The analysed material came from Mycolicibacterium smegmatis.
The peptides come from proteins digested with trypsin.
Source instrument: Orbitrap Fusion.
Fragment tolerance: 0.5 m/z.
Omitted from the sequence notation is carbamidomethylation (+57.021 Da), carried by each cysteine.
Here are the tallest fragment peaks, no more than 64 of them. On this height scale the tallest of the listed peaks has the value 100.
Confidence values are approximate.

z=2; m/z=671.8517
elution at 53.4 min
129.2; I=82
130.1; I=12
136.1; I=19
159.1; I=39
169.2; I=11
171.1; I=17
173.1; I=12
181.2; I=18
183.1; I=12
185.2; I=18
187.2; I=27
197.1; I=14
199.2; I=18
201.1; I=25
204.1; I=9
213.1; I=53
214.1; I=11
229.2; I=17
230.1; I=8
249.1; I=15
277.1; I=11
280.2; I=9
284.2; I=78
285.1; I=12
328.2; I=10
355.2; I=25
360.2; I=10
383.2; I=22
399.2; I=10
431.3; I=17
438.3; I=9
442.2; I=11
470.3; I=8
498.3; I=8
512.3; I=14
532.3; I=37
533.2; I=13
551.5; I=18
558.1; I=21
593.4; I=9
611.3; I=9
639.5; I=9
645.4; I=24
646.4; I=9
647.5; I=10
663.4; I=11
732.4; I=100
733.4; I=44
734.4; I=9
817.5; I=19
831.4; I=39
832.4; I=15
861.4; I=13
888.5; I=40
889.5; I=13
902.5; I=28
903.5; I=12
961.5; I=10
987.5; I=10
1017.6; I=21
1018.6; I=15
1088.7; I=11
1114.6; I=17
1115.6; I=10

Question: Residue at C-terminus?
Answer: That is arginine (R).

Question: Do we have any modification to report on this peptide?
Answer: No modifications to list.

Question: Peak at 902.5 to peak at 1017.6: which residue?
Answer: A difference of 115.1 is observed; it matches aspartate (D), residue mass 115.0.

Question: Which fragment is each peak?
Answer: 360.2 -> y4 | 431.3 -> y5 | 532.3 -> y6 | 645.4 -> y7 | 732.4 -> y8 | 831.4 -> y9 | 902.5 -> y10 | 1017.6 -> y11 | 1114.6 -> y12 | 558.1 -> y12 2+ | 229.2 -> b2 | 512.3 -> b5 | 611.3 -> b6 | 593.4 -> b6-H2O | 201.1 -> a2 | 533.2 -> y6 13C | 646.4 -> y7 13C | 733.4 -> y8 13C | 832.4 -> y9 13C | 903.5 -> y10 13C | 1018.6 -> y11 13C | 1115.6 -> y12 13C

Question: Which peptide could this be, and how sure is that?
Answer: LDPDAVSLTAAGGR [99%]

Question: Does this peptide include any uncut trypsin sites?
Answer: No missed sites.

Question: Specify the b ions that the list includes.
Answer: b2, b5 and b6.

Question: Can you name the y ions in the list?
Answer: y4, y5, y6, y7, y8, y9, y10, y11 and y12.